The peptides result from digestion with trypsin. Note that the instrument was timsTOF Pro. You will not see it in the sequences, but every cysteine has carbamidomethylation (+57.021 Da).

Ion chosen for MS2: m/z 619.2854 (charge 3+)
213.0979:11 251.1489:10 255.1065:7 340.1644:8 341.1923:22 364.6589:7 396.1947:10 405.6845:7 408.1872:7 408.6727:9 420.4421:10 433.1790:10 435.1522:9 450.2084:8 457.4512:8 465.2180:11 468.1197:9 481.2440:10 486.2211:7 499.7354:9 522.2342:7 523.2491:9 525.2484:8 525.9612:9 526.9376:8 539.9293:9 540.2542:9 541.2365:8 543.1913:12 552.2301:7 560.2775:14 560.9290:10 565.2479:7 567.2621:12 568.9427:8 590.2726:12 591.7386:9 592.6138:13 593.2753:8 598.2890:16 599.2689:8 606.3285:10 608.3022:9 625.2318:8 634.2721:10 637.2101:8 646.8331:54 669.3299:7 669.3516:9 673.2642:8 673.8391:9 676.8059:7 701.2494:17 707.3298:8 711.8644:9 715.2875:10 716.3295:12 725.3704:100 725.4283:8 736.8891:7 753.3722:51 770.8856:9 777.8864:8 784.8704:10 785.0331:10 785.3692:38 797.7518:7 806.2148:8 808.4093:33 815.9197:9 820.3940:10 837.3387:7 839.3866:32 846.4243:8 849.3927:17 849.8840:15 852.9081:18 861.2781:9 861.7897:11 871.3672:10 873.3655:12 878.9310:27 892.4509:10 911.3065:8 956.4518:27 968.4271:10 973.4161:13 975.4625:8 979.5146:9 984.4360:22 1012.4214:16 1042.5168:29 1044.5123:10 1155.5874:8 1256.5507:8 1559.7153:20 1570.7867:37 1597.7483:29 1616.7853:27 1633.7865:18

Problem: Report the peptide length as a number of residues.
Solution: Its length is 17 residues.

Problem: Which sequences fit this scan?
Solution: {"SAEM(+15.99)EHLGIM(+15.99)GPMVHGK": "near certain"}

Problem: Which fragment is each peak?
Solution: y3 = 341.1923 | b4 = 435.1522 | y16+++ = 590.2726 | b12-H2O++ = 634.2721 | y12++ = 646.8331 | b6 = 701.2494 | y7 = 725.3704 | y14++ = 784.8704 | y8-CH4SO = 808.4093 | y15++ = 849.3927 | b8 = 871.3672 | a9 = 956.4518 | b9 = 984.4360 | y10 = 1042.5168 | y11 = 1155.5874 | y15-CH4SO = 1633.7865